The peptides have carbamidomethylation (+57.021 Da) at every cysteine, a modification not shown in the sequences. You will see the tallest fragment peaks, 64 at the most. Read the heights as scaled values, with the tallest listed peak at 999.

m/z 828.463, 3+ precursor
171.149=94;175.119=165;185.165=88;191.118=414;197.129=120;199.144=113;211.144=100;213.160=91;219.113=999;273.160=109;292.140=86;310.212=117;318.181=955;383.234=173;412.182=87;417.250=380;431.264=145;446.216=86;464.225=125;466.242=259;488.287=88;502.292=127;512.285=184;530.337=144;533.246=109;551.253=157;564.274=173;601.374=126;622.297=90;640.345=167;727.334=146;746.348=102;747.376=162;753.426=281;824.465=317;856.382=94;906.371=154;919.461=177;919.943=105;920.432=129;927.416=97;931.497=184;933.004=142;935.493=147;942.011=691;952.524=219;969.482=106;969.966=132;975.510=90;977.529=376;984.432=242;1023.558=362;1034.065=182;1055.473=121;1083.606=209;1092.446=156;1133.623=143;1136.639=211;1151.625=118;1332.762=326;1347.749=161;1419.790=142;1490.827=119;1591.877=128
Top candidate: AFVVLAPGHTASPVLAQALQEHVK - 0.99
Calculated monoisotopic mass: 2482.3696 Da
Matched intensity: 70%
Backbone bonds with an ion: 17 of 23
From protein: AMP-binding protein (MXAN_0949, Q1DDR3)
Protein positions: 496-519
Measured neutral mass: 2482.367 Da
Order not shown by the fragments: A1-F2, P7-H9, P13-V14, H22-K24
Labelled peaks: 219.113: b2; 318.181: b3; 942.011: y18 2+; 191.118: a2; 417.250: b4; 977.529: y19 2+; 1023.558: y9; 1332.762: y12; 824.465: y7; 753.426: y6; 952.524: y8; 1136.639: y10; 1083.606: y21 2+; 512.285: y4; 1034.065: y20 2+; 383.234: y3; 640.345: y5; 1347.749: b14; 551.253: internal PGHTAS; 935.493: y8-NH3; 530.337: b5; 1133.623: b12-H2O; 933.004: y18-H2O 2+; 1419.790: y13; 1591.877: y15; 601.374: b6; 464.225: internal PGHTA; 197.129: internal PV; 1490.827: y14; 1151.625: b12; 310.212: internal PVL; 199.144: internal VV; 171.149: internal VV-CO; 213.160: internal VL; 185.165: internal VL-CO; 292.140: internal PGH

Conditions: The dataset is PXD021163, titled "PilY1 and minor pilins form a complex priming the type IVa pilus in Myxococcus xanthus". Taxon: Myxococcus xanthus DK 1622. The protein sample was treated with trypsin for digestion. The experiment used Q Exactive as its mass spectrometer.